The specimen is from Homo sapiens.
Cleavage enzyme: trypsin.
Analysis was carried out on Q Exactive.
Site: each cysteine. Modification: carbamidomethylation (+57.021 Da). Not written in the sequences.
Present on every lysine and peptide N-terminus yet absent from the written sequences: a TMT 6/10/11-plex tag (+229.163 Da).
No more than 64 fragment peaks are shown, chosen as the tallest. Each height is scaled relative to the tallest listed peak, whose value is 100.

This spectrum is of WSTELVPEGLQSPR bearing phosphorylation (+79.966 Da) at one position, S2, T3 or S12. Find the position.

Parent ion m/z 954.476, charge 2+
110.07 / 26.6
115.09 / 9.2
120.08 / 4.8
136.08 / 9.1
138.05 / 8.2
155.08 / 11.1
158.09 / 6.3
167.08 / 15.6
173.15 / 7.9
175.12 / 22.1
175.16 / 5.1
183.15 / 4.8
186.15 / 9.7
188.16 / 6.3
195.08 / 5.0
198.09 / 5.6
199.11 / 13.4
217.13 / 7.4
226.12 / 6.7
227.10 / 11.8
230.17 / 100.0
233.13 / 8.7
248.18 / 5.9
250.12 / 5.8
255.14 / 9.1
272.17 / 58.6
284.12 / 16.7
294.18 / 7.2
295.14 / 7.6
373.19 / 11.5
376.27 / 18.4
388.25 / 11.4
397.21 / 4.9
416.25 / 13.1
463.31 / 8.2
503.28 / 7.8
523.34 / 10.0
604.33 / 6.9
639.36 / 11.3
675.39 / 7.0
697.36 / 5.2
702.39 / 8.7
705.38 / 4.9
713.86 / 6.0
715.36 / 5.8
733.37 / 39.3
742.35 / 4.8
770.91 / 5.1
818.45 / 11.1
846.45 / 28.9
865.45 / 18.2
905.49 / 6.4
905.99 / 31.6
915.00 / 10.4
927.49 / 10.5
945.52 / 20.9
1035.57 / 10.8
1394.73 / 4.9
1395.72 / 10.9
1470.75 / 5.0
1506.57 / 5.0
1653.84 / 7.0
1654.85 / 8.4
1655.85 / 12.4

Judged by b4 at 733.37, b5 at 846.45 and b6 at 945.52, the fit is to S12 and not to T3. Looking at b4 at 733.37, b5 at 846.45 and b6 at 945.52, the match is with S12, not with S2. Result: site S12, WSTELVPEGLQS[+79.9663]PR.

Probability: 0.99
Assignments: 158.09 -> y1-NH3, 175.12 -> y1, 230.17 -> intact tag, 255.14 -> y2-NH3, 272.17 -> y2, 284.12 -> int. PEG, 388.25 -> a1, 397.21 -> int. PEGL, 416.25 -> b1, 503.28 -> b2, 604.33 -> b3, 639.36 -> y6-H3PO4, 705.38 -> a4, 715.36 -> b4-H2O, 733.37 -> b4, 846.45 -> b5, 865.45 -> y8-H3PO4, 905.49 -> precursor-H3PO4^2, 945.52 -> b6, 1394.73 -> y13-H3PO4